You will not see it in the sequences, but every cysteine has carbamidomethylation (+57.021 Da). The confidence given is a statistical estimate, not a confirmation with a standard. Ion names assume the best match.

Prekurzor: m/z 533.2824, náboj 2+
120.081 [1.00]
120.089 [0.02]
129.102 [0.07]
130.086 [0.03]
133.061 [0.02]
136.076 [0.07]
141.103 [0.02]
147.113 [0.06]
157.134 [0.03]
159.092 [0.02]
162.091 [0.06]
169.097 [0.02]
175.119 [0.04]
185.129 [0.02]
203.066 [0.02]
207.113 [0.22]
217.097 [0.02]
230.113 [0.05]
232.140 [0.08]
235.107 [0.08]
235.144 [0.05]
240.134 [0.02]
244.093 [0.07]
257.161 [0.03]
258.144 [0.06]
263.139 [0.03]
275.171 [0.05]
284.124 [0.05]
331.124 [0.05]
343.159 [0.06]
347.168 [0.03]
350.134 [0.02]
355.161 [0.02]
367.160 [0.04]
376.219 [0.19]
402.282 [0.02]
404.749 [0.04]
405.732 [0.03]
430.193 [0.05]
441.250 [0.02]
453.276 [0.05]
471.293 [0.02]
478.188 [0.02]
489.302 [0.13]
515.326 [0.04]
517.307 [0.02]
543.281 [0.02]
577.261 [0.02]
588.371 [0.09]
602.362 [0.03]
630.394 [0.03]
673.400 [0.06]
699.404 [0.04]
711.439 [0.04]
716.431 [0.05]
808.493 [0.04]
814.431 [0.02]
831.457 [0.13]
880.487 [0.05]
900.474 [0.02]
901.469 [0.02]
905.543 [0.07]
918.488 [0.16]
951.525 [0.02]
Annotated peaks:
- immonium F, 120.08
- y1-H2O, 129.10
- y1-NH3, 130.09
- y1, 147.11
- internal SD, 203.07
- a2, 207.11
- b2-H2O, 217.10
- internal TQ, 230.11
- b2, 235.11
- internal DQ, 244.09
- y2-H2O, 257.16
- y2-NH3, 258.14
- y2, 275.17
- internal SDQ, 331.12
- internal DQV, 343.16
- b3, 350.13
- y3, 376.22
- internal SDQV, 430.19
- y4-H2O, 471.29
- b4, 478.19
- y4, 489.30
- b5, 577.26
- y5, 588.37
- y6-NH3, 699.40
- y6, 716.43
- y7-NH3, 814.43
- y7, 831.46
- y8-H2O, 900.47
- y8-NH3, 901.47
- y8, 918.49
Sequence: FSDQVITQK
Certainty: almost certain
Mods: none
Theoretical neutral mass: 1064.5502 Da
Precursor mass error: +0.0 ppm
Intensity explained: 70%
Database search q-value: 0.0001
Stretches of unproven order: none
Apparently also in the isolation window: LASYLDKVR [z=2] - y1 175.12, b2 185.13, y3 402.28, y4 517.31, y5 630.39, y7 880.49, y8 951.53

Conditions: Recorded for this sample: organism: Metallosphaera javensis; material: whole cells; treatment: none (host monoculture). Cleaved with trypsin. Spectra from Orbitrap Exploris 480, fragmentation method HCD.